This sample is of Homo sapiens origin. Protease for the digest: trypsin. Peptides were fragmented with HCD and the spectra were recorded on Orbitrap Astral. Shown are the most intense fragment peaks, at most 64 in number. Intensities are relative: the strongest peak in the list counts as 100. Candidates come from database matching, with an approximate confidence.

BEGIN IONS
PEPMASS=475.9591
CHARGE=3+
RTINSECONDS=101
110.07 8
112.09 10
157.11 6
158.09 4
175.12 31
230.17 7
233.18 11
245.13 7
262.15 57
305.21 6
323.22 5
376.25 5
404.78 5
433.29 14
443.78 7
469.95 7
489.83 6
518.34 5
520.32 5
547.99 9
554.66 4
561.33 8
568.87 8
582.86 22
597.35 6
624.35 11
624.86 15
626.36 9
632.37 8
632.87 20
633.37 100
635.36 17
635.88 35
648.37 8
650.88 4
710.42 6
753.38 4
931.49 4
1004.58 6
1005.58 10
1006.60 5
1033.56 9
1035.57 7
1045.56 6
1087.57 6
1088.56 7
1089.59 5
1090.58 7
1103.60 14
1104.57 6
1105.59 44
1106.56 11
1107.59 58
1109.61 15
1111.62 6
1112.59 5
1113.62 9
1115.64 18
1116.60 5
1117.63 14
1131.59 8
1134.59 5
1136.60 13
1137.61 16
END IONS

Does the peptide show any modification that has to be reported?
The answer is yes: a TMTpro tag on the N-terminus and a TMTpro tag on K2.

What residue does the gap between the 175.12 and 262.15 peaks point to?
For a gap of 87.03, the match is serine (S), with residue mass 87.03.

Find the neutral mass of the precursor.
Multiplying (m/z − 1.00728) by 3 gives a neutral mass of 1424.855 Da.

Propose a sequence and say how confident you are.
[TMTpro]-AK[TMTpro]GLGESR (secure, 99%)

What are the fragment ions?
* 175.12 = y1 +R
* 262.15 = y2 +S
* 376.25 = b1 +[TMTpro]-A
* 404.78 = b2²⁺ +K[TMTpro]
* 433.29 = b3²⁺ +G
* 489.83 = b4²⁺ +L
* 518.34 = b5²⁺ +G
* 582.86 = b6²⁺ +E
* 157.11 = y1-H2O
* 158.09 = y1-NH3
* 245.13 = y2-NH3
* 469.95 = parent-H2O³⁺
* 112.09 = immonium R-NH3
* 305.21 = tag ion

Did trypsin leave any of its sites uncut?
1, namely after K2.

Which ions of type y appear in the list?
y1 and y2.

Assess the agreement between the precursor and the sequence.
Compared with the calculated m/z (475.9605), the error amounts to -2.9 ppm.

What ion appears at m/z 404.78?
m/z 404.78 corresponds to b2²⁺, i.e. the first 2 residues (AK), charge 2+.